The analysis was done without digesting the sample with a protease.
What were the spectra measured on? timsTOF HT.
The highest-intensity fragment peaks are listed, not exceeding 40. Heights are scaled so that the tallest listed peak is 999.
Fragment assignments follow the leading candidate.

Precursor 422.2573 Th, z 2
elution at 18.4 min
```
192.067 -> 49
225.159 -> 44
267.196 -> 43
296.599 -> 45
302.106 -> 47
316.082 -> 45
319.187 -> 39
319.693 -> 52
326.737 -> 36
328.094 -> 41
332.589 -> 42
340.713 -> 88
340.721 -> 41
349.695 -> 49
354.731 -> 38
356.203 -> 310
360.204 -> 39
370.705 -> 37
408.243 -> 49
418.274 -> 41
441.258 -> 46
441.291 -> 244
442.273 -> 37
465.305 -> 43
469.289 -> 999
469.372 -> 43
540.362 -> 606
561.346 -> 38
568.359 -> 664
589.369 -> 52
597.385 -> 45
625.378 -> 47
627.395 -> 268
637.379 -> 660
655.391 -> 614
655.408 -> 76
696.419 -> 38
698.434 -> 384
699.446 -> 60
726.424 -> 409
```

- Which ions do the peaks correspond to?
  356.203	b_4
441.291	a_5
469.289	b_5
540.362	a_6
568.359	b_6
627.395	a_7
637.379	b_7-H2O
655.391	b_7
698.434	a_8
726.424	b_8

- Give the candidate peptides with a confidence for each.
  RGAALVSAV
Est. probability: 98%